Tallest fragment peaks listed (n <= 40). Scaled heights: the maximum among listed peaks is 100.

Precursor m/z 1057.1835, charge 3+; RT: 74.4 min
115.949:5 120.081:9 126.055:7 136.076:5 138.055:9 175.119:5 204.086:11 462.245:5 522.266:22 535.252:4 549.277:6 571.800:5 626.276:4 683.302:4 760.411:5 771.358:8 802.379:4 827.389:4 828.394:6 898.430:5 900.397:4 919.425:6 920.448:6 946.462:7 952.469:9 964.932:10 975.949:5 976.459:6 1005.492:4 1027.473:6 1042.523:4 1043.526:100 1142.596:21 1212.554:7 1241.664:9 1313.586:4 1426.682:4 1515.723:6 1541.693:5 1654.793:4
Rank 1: IESSSSHVAEGQTLDLNC[+57.0215]VVPGQ[+0.9840]AQVTWR, 0.90
Precursor mass error: +4.4 ppm
Share of listed intensity explained: 67%
Bond coverage: 14 of 28
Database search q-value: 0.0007
Protein match: Heparan sulfate proteoglycan 2 (Hspg2, F1LTJ5)
Order taken from the database: I1-V8, G11-Q12, N17-C18, P21-Q23, A24-V26, T27-W28
What each peak is: 175.119 (y1), 462.245 (y3), 522.266 (y9++), 571.800 (y10++), 760.411 (y6), 771.358 (b15++), 827.389 (b8), 898.430 (b9), 920.448 (y16-NH3++), 964.932 (b18++), 1027.473 (b10), 1043.526 (y9), 1142.596 (y10), 1212.554 (b12), 1241.664 (y11), 1313.586 (b13), 1426.682 (b14), 1515.723 (y13), 1541.693 (b15), 1654.793 (b16)

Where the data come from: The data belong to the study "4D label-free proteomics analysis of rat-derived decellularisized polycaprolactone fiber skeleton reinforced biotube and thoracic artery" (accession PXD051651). This sample is of Rattus norvegicus origin. The study profiles the proteins in two decellularized rat-derived scaffolds to judge their capacity to induce vascular regeneration as vascular grafts. It compares a decellularized polycaprolactone fiber skeleton reinforced biotube with decellularized thoracic artery using label-free proteomics. Conditions of this sample: material: decellularized polycaprolactone fiber reinforced biotube. Protein cleavage by trypsin. The spectra come from Orbitrap Fusion, and fragmentation was by HCD.